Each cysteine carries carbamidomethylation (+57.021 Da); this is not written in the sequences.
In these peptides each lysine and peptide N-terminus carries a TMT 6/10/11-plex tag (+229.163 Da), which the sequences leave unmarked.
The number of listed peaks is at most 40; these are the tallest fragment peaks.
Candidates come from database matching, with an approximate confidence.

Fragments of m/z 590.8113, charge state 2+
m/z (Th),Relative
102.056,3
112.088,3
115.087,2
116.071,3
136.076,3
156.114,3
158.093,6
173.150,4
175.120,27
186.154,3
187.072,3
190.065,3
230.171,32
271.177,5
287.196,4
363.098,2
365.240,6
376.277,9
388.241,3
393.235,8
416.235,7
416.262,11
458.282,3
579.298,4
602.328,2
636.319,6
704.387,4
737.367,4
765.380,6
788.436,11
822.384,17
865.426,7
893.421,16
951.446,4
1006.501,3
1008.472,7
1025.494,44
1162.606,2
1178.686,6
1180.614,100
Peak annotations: 1180.614 is precursor, 230.171 is tag ion, 175.120 is y1, 822.384 is b6, 893.421 is b7, 416.262 is y4, 865.426 is a7, 416.235 is b2, 158.093 is y1-NH3, 636.319 is b4, 271.177 is y2-NH3, 579.298 is b3, 388.241 is a2, 112.088 is imm(R-NH3), 136.076 is imm(Y), 102.056 is imm(E), 1006.501 is b8, 602.328 is y6
First choice: GEYGEGALR (high)
Elemental formula: C48[13C]4H82N13[15N]O17
Monoisotopic mass: 1179.6087 Da
Mass error: -0.5 ppm
Share of listed intensity explained: 64%
Bonds covered: 7 of 8
Taxon: Cupriavidus necator
Measured neutral mass: 1179.608 Da

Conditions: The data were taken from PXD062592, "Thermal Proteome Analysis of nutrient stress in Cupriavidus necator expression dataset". In terms of species, the sample is from Cupriavidus necator H16. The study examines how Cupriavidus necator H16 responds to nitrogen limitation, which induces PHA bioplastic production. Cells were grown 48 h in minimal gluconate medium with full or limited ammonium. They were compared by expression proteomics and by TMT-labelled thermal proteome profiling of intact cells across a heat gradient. Experimental condition: strain: H16; material: cells. Protease: trypsin. The instrument used was Q Exactive. Where isotope peaks gave a fragment's charge, it was converted to its singly charged m/z.